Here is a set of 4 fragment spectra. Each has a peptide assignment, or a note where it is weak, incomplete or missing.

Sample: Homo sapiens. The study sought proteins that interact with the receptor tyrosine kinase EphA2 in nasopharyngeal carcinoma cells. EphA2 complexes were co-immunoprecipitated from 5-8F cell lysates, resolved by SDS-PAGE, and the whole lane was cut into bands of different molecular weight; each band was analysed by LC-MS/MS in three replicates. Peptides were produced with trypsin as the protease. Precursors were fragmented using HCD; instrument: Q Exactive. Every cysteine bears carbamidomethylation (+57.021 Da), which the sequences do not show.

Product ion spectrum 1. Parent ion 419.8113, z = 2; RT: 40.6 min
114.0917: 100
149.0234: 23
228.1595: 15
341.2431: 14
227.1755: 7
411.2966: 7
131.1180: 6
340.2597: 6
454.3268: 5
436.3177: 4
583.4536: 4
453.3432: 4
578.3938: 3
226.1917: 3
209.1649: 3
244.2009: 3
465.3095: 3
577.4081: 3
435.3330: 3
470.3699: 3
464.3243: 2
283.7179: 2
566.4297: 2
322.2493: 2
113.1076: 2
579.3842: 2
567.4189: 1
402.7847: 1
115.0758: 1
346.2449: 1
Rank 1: unassigned

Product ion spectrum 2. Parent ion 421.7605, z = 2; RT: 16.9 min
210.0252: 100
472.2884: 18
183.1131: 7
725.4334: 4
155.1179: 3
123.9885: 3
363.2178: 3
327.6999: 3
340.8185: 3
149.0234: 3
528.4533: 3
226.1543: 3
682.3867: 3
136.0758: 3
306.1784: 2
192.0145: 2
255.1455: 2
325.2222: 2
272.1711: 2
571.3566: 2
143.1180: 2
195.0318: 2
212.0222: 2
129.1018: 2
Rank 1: no peptide assigned

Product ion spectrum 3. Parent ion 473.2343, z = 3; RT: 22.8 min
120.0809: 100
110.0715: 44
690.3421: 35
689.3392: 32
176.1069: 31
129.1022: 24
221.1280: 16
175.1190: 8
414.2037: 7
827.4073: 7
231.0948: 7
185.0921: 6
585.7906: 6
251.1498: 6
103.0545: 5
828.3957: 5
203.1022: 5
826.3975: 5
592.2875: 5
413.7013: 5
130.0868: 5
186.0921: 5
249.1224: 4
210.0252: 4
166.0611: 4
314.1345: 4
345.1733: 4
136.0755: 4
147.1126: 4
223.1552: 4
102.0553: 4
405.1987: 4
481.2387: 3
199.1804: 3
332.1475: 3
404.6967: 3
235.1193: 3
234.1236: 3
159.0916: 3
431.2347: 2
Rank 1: none found

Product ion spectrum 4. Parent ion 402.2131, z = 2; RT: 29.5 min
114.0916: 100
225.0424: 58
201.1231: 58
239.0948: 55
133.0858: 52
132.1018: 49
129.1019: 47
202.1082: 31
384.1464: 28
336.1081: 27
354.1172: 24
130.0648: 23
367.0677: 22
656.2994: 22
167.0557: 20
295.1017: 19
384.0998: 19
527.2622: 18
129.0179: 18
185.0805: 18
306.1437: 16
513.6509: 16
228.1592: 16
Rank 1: unknown